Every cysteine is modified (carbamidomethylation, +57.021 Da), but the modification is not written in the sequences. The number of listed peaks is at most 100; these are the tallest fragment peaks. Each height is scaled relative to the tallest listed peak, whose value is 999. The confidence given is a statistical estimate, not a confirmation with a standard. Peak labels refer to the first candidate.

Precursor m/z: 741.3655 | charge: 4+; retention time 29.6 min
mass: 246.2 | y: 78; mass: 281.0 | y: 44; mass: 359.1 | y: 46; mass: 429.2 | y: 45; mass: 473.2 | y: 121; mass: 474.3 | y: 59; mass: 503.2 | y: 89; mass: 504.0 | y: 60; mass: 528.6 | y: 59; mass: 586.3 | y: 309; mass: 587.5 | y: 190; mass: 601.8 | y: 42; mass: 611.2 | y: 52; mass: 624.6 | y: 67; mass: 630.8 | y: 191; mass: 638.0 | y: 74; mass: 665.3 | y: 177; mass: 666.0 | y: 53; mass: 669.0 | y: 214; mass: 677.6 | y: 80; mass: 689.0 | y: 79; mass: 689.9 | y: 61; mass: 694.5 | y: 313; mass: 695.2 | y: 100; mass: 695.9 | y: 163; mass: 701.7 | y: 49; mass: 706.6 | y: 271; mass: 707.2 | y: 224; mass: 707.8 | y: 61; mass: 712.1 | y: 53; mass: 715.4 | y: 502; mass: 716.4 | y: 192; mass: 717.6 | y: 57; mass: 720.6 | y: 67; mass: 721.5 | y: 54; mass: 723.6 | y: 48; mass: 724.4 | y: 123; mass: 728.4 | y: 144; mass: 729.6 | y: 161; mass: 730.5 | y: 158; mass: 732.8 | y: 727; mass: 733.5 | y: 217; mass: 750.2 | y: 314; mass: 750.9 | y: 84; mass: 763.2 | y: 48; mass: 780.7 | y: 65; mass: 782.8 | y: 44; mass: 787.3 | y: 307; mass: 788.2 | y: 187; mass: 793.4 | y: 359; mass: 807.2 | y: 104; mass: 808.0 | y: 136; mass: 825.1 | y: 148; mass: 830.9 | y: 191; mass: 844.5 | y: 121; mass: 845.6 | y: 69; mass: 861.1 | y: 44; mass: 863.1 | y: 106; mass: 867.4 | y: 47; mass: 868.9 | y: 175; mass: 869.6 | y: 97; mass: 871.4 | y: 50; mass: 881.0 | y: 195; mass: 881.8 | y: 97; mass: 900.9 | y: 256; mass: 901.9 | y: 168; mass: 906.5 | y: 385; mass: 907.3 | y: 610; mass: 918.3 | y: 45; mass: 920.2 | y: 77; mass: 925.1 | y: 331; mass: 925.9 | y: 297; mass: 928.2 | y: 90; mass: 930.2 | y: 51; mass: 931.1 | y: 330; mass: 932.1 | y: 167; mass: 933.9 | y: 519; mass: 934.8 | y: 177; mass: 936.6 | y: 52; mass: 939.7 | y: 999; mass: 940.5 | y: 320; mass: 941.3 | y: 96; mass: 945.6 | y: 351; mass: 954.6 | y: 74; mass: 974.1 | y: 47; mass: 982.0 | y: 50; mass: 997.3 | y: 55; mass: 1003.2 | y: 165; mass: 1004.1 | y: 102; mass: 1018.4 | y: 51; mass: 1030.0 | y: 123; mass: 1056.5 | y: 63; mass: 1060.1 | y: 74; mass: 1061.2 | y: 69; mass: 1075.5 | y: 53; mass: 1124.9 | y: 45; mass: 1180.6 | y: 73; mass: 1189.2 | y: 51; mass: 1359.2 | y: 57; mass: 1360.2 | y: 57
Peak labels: y2 +VK (246.2) | y3 +L (359.1) | y4 +N (473.2) | y5 +L (586.3) | y6 +E (715.4) | y7 +E (844.5) | y10²⁺ +EDN (601.8) | y24³⁺ (931.1) | b13²⁺ (694.5) | b15²⁺ +PE (807.2) | b16²⁺ +F (881.0) | b17²⁺ +E (945.6) | b17³⁺ (630.8) | b18²⁺ +D (1003.2) | b18³⁺ (669.0) | b19²⁺ +N (1060.1) | b19³⁺ (707.2) | b20³⁺ +E (750.2) | b21²⁺ +E (1189.2) | b21³⁺ (793.4) | b22³⁺ +L (830.9) | b23³⁺ +N (868.9) | b24²⁺ +L (1359.2) | b24³⁺ (906.5) | b25³⁺ +V (939.7) | y9-NH3 (1056.5) | b8-NH3 or b21-H2O³⁺ (787.3) | y6 13C (716.4) | y7 13C (845.6)
Best hit: TASSAEKEEANRLPEFEDNEELNLVK
Conf.: confident
PTMs: none; Molecular formula: C125H200N34O49; Calculated monoisotopic mass: 2961.4203 Da; Matched intensity: 43%; Protein match: DNA topoisomerase 1 (topA, A0AAC9QXI7); Location: 422-447; Taxon: Eubacterium limosum; Observed mass: 2961.433 Da

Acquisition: The biological material was derived from Eubacterium limosum. Sample details: strain: ATCC 8486; genome: CP019962.1; material: cells; treatment: gamma-butyrobetaine as growth substrate; dose: 50 mM; medium: defined anaerobic low salt medium. Digestion of the proteins employed trypsin. Spectra from Orbitrap Fusion. Low-resolution MS/MS; allow 0.5 m/z on fragment masses.